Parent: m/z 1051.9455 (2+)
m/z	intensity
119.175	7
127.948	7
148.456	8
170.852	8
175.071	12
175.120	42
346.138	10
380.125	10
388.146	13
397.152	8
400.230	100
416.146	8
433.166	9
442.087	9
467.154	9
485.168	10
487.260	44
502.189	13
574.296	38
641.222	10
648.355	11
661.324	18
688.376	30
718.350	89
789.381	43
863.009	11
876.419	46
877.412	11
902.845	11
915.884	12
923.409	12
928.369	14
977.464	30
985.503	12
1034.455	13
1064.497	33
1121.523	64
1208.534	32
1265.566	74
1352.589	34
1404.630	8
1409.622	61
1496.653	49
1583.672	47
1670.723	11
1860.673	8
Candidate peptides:
1) SSGNSSSSGSGSGSTSAGSSSPGAR	0.99
Formula: C76H127N29O41 | Calculated mass: 2101.8744 Da | Precursor mass error: +1.0 ppm | Intensity explained: 78% | Cleavages seen: 20 of 24 | Protein match: Aspartyl/asparaginyl beta-hydroxylase (ASPH, Q12797) | Residues: 9-33 | Observed mass: 2101.876 Da | Residues the ladder does not order: G3-N4, P22-A24
Peak annotations: 175.120 -> y1, 400.230 -> y4, 487.260 -> y5, 574.296 -> y6, 661.324 -> y7, 718.350 -> y8, 789.381 -> y9, 876.419 -> y10, 977.464 -> y11, 1064.497 -> y12, 1121.523 -> y13, 1208.534 -> y14, 1265.566 -> y15, 1352.589 -> y16, 1409.622 -> y17, 1496.653 -> y18, 1583.672 -> y19, 1670.723 -> y20, 175.071 -> b2, 346.138 -> b4, 433.166 -> b5, 416.146 -> b5-17, 502.189 -> b6-18

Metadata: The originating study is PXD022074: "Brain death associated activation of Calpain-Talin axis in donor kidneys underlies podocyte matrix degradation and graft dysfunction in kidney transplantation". organism=Homo sapiens. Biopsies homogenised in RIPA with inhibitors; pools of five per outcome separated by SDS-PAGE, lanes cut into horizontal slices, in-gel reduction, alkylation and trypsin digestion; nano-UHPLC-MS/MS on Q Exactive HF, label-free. Sample details: run type: fraction series; material: kidney cortex biopsy, pooled; fraction: gel slice 14. The digesting enzyme was trypsin. Instrument: Q Exactive HF.